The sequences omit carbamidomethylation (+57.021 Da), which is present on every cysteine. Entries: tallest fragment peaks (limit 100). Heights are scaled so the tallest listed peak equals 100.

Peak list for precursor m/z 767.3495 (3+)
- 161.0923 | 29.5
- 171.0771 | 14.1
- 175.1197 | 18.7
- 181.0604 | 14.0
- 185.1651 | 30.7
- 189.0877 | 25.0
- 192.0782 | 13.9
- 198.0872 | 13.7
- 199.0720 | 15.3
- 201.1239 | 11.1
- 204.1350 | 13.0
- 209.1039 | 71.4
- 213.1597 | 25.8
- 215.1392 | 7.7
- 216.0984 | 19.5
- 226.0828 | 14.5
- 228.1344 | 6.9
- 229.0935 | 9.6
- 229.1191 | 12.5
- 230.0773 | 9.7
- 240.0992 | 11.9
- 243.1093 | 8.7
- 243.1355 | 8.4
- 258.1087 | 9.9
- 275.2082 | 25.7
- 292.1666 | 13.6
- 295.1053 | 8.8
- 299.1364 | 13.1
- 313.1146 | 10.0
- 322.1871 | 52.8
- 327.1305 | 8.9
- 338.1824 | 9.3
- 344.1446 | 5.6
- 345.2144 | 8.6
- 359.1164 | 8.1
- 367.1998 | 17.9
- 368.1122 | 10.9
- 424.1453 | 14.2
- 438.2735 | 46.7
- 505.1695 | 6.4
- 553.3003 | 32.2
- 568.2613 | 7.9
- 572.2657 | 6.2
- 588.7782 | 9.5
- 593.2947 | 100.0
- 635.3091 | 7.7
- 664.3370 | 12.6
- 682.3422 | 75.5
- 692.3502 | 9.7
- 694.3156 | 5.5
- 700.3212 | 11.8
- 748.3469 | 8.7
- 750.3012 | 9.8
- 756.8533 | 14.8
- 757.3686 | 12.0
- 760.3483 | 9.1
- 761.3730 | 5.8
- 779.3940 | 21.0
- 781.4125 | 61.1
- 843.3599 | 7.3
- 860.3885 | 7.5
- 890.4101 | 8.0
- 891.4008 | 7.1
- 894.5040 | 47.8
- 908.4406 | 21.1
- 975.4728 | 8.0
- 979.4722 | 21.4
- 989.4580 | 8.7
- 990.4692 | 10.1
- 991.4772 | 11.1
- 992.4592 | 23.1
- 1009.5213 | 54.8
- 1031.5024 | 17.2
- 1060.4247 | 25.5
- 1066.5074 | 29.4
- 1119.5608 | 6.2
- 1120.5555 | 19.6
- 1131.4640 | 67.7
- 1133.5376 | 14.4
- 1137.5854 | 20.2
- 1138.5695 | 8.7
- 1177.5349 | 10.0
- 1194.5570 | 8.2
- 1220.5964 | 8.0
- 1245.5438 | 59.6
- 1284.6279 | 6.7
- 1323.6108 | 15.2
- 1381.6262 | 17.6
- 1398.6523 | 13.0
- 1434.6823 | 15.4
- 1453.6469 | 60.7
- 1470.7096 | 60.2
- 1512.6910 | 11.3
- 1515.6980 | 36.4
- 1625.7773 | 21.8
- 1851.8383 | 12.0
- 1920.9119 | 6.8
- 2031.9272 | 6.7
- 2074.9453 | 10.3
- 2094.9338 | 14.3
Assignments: y2 +KK (275.2082), y3 +Y (438.2735), y4 +D (553.3003), y5 +E (682.3422), y6 +V (781.4125), y7 +L (894.5040), y8 +D (1009.5213), y9 +Q (1137.5854), y10 +M[Oxidation] (1284.6279), y11 +N (1398.6523), y12 +N (1512.6910), y12++ (756.8533), y13 +L (1625.7773), y16++ +NS[Formyl]E (992.4592), b2 +TS (189.0877), y5-H2O (664.3370), y9-H2O (1119.5608), y9-NH3 (1120.5555), y11-NH3 (1381.6262), y12-NH3++ (748.3469), y15-H2O (1851.8383), y17-NH3 (2094.9338), b2-H2O (171.0771), b3-H2O (299.1364), a2 (161.0923), int. VED (344.1446), int. NM[Oxidation]QD (505.1695)
Top candidate: TSQNS[Formyl]ELNNM[Oxidation]QDLVEDYKK [fairly confident]
Formula: C94H150N26O39S
Intensity explained: 33%
Order taken from the database: T1-S2, N4-E6

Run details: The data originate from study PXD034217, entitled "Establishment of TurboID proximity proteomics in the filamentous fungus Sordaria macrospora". The biological source of the sample is Sordaria macrospora. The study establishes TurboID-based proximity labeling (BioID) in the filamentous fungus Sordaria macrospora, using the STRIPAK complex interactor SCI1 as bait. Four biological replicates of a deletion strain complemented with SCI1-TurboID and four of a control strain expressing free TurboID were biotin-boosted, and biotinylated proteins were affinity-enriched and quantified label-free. Recorded for this sample: material: mycelium; medium: Sordaria Westergaard's medium with 50 nM biotin and 40 mg/L arginine; time: 4 days growth; treatment: biotin boost 10 µM, 30 min; extract: biotin affinity purification (Strep-Tactin). The peptides come from proteins digested with trypsin. Acquisition instrument: Q Exactive HF. Fragment m/z values are singly charged equivalents where a charge could be assigned, and as recorded otherwise.